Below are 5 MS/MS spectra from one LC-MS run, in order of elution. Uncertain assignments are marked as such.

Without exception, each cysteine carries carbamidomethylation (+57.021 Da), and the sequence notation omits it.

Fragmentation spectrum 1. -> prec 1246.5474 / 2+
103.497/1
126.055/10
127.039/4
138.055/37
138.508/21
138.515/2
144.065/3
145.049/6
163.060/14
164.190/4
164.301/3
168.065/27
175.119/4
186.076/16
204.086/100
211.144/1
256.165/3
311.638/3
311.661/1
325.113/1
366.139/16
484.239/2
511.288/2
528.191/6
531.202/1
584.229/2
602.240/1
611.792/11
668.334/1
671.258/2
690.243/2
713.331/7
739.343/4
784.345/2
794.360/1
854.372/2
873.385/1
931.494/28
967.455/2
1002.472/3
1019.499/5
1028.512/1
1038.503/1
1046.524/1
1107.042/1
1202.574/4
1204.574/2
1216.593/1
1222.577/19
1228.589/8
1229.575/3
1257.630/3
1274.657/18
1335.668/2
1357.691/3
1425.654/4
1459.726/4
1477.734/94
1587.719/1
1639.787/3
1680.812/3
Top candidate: unidentified

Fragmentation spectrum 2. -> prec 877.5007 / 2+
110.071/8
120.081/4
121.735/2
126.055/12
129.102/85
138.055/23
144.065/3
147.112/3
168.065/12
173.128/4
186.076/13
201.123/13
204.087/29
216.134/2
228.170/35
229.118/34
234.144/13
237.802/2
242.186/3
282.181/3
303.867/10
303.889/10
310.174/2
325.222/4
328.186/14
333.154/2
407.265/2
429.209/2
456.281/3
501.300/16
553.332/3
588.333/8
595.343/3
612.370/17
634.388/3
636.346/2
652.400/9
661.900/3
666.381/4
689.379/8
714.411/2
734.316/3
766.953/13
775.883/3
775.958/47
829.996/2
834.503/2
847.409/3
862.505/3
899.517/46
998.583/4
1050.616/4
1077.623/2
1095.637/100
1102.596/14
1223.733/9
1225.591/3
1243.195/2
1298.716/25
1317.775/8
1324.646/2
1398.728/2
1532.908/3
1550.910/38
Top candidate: EVVKPVPITSPAVSK + O-linked sugar of composition HexNAc1 (+203.079 Da) (site open)
Estimated confidence: highly likely, 90%
Could also be: none close
Peak labels: y1 = 147.112; y2 = 234.144; y5 = 501.300; y6 = 588.333; y7 = 689.379; y9 = 899.517; y10 = 998.583; y11 = 1095.637; y12 = 1223.733; y12^2 = 612.370; y13^2 = 661.900; b2 = 229.118; b3 = 328.186; b4 = 456.281; b5 = 553.332; b6 = 652.400; b10 = 1050.616; b13 = 1317.775; y1-H2O = 129.102; y2-H2O = 216.134; y11-H2O = 1077.623; b3-H2O = 310.174; b6-H2O = 634.388; a2 = 201.123; oxonium HexNAc fragment = 138.055; oxonium HexNAc fragment = 144.065; oxonium HexNAc-2H2O = 168.065; oxonium HexNAc-H2O = 186.076; oxonium HexNAc = 204.087; Y0^2 = 775.958; Y0 = 1550.910; internal VK = 228.170; internal VKP = 325.222; internal PVPI = 407.265; internal PVPITS = 595.343

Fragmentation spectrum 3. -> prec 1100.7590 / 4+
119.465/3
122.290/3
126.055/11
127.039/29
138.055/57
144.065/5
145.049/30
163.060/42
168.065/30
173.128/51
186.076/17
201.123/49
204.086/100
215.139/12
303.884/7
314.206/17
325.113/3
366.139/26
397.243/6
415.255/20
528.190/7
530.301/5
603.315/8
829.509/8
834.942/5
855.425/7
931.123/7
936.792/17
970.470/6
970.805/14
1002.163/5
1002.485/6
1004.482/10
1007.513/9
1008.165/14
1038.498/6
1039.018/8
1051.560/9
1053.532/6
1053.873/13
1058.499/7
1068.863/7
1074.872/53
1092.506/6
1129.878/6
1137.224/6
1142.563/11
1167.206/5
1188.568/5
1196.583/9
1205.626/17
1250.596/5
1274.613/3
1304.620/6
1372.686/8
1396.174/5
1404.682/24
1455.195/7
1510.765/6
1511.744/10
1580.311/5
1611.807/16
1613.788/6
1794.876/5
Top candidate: no peptide assigned

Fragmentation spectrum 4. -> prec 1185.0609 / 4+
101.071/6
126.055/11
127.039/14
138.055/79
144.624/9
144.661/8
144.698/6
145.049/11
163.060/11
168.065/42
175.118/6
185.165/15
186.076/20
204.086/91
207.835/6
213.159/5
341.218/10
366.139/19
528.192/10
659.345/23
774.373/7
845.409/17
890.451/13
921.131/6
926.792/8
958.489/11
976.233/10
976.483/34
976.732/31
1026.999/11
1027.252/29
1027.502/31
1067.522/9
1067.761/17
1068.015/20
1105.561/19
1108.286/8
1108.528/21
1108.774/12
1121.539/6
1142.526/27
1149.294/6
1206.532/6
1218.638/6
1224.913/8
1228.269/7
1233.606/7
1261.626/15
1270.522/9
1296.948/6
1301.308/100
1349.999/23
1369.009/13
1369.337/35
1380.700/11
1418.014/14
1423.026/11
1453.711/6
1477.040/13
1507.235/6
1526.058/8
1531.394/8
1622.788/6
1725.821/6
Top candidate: LVQAEYWHDPIKEDVYRN[Glycan:HexNAc2Hex3Fuc1]HSIFLADINQER
Estimated confidence: highly likely, 90%
Could also be: none close
Peak labels: y1 = 175.118; y5 = 659.345; y6 = 774.373; y7 = 845.409; y8 = 958.489; y9 = 1105.561; y10 = 1218.638; b2 = 213.159; b3 = 341.218; b8 = 1027.502; b9 = 1142.526; a2 = 185.165; oxonium HexNAc fragment = 138.055; oxonium HexNAc-2H2O = 168.065; oxonium HexNAc-H2O = 186.076; oxonium HexNAc = 204.086; oxonium HexHexNAc = 366.139; oxonium Hex2HexNAc = 528.192; Y1^4 = 976.233; Y2^4 = 1026.999; Y3^4 = 1067.522; Y0^3 = 1233.606; Y1^3 = 1301.308; Y1+Fuc^3 = 1349.999; Y2^3 = 1369.009; Y3^3 = 1423.026; Y4^3 = 1477.040; imm. Q = 101.071; Y1^4 iso1 = 976.483; Y1^4 iso2 = 976.732; Y2^4 iso1 = 1027.252; Y2^3 iso1 = 1369.337

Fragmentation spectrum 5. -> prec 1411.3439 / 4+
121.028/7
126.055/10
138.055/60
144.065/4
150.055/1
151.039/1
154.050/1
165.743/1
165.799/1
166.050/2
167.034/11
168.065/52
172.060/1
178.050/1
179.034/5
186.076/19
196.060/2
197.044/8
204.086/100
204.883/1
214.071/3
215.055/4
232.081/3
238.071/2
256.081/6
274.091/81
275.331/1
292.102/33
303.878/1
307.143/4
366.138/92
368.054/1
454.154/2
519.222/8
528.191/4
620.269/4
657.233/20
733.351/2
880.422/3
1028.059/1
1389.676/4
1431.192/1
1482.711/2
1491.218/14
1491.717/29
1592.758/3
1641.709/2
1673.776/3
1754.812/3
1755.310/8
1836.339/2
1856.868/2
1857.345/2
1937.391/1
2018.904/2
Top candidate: ITYSIVQTNCSKENFLFLTPDCK carrying about 2864 Da of N-glycan of unsettled composition
Estimated confidence: highly likely, 90%
Could also be: none close
Peak labels: y2 = 307.143; y4 = 519.222; y5 = 620.269; y6 = 733.351; y7 = 880.422; oxonium HexNAc fragment = 138.055; oxonium HexNAc fragment = 144.065; oxonium HexNAc-2H2O = 168.065; oxonium HexNAc-H2O = 186.076; oxonium HexNAc = 204.086; oxonium HexHexNAc = 366.138; oxonium Hex2HexNAc = 528.191; Y0^2 = 1389.676; Y1^2 = 1491.218; Y2^2 = 1592.758; Y3^2 = 1673.776; Y4^2 = 1754.812; Y1^2 iso1 = 1491.717; Y4^2 iso1 = 1755.310

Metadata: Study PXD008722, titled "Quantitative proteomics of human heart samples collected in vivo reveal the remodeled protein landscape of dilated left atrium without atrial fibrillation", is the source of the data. Sampled organism(s): Homo sapiens. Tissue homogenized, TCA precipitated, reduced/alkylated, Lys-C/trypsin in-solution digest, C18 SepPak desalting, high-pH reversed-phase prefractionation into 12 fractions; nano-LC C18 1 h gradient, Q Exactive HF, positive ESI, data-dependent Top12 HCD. Sample details: material: right atrium biopsy; clinical group: mitral valve regurgitation; fraction: 1. Peptides were produced with trypsin as the protease. Ions fragmented via HCD.